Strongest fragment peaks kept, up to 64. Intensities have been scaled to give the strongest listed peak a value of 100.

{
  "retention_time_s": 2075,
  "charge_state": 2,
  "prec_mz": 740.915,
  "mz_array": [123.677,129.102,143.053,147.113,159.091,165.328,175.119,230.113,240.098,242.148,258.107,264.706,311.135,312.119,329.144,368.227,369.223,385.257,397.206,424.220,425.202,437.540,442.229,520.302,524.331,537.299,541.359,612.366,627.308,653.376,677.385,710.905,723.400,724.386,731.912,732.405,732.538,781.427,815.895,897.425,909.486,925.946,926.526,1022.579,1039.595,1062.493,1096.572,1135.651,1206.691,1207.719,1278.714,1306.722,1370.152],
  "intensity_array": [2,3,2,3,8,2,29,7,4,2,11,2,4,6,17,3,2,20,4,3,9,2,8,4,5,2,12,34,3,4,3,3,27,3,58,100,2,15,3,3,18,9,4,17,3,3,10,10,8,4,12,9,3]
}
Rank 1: QEALLQQERPIR
Estimated probability: 0.99
Other candidates: none found
Modified residues: none; Calculated monoisotopic mass: 1479.8158 Da; Cleavages seen: 7 of 11; Protein match: Fibrinogen beta chain (FGB, P02675); Protein positions: 113-124; Protein's organism: Homo sapiens; Cleavage: one end was not made by the enzyme
Peak identities: 175.119: y1 | 230.113: a2 | 240.098: b2-H2O | 242.148: LQ internal | 258.107: b2 | 311.135: b3-H2O | 312.119: b3-NH3 | 329.144: b3 | 368.227: y3-NH3 | 385.257: y3 | 424.220: b4-H2O | 425.202: b4-NH3 | 442.229: b4 | 520.302: y8++ | 524.331: y4-NH3 | 537.299: b5-H2O | 541.359: y4 | 612.366: y10++ | 653.376: y5-NH3 | 731.912: p-H2O++ | 732.405: p-NH3++ | 781.427: y6-NH3 | 909.486: y7-NH3 | 926.526: y7 | 1022.579: y8-NH3 | 1039.595: y8 | 1096.572: b9 | 1135.651: y9-NH3 | 1206.691: y10-NH3 | 1278.714: a11 | 1306.722: b11

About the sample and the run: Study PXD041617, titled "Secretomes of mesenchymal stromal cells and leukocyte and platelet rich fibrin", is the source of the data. Source species: Homo sapiens. The sample: material: L-PRF conditioned medium; extract: conditioned medium, 3 kDa ultrafiltration. The protease here was trypsin. Data were collected with HCD fragmentation on LTQ Orbitrap Elite.